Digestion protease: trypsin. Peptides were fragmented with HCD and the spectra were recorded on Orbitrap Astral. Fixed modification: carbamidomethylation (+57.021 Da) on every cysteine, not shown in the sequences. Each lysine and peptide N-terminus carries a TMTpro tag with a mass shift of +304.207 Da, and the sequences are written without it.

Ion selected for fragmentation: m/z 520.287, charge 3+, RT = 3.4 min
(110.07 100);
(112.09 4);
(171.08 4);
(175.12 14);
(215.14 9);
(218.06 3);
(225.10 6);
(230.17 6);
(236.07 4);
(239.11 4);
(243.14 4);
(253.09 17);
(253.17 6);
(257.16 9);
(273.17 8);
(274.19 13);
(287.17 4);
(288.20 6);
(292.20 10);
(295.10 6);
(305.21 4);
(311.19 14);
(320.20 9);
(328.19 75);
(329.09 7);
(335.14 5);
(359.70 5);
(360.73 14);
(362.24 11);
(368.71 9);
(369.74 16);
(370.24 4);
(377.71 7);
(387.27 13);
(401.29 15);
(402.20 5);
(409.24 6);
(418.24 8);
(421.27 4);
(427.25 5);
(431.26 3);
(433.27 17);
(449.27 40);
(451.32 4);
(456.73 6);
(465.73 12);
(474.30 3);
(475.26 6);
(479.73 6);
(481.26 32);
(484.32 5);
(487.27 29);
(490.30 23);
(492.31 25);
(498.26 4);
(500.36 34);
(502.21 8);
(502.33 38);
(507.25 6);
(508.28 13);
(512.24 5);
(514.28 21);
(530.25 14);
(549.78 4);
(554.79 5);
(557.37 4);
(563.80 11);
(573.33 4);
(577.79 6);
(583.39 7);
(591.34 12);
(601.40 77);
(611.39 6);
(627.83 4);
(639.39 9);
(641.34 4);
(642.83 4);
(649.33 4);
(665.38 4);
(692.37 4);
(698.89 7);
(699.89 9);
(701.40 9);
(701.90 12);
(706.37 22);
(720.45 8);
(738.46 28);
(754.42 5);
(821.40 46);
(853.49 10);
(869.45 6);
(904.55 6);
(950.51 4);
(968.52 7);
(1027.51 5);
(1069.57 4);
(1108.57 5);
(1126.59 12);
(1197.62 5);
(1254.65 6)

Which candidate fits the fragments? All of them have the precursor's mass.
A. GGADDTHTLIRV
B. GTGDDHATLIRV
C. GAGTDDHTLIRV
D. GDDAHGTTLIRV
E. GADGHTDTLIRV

GAGTDDHTLIRV, listed as C.

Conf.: very high, 99%
Fragment annotation: 110.07 (immonium H); 112.09 (immonium R-NH3); 215.14 (internal TL); 225.10 (internal DH-CO); 239.11 (internal HT); 253.09 (internal DH); 257.16 (y2-NH3+); 274.19 (y2+); 292.20 (y5-H2O++); 305.21 (whole tag); 360.73 (y6-H2O++); 362.24 (b1+); 369.74 (y6++); 370.24 (y3-NH3+); 387.27 (y3+); 418.24 (y7-H2O++); 427.25 (y7++); 433.27 (b2+); 479.73 (b7++); 484.32 (internal TLIR); 490.30 (b3+); 500.36 (y4+); 514.28 (prec-H2O+++); 530.25 (b8++); 554.79 (y10-H2O++); 563.80 (y10++); 573.33 (b4-H2O+); 577.79 (b9-H2O++); 583.39 (y5-H2O+); 591.34 (b4+); 601.40 (y5+); 706.37 (b5+); 720.45 (y6-H2O+); 738.46 (y6+); 821.40 (b6+); 853.49 (y7+); 950.51 (y8-H2O+); 968.52 (y8+); 1069.57 (y9+); 1108.57 (y10-H2O+); 1126.59 (y10+); 1197.62 (y11+)